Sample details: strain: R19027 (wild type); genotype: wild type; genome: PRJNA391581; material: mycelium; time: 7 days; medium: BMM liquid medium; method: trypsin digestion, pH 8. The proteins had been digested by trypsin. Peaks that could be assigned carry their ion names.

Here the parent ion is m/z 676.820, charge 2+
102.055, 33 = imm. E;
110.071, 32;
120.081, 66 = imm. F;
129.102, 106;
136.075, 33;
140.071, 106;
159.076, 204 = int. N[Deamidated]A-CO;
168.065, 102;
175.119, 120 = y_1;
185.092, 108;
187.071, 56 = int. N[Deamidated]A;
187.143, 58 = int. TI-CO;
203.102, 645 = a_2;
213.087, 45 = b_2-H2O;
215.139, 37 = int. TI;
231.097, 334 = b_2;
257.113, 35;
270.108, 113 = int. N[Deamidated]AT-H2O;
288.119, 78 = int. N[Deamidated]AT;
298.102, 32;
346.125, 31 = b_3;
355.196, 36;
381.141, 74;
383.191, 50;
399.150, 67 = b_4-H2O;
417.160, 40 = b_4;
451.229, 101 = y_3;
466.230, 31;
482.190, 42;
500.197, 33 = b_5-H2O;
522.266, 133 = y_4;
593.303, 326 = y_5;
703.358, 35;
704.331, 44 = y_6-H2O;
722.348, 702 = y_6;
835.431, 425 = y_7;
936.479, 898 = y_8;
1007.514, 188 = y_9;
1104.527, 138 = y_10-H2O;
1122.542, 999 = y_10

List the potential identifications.
TEN[Deamidated]ATIEAAFER 99%

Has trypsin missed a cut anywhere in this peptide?
Count: 0.

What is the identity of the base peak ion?
m/z 1122.542 is identified as y_10, representing the last 10 residues (NATIEAAFER), charge 1+.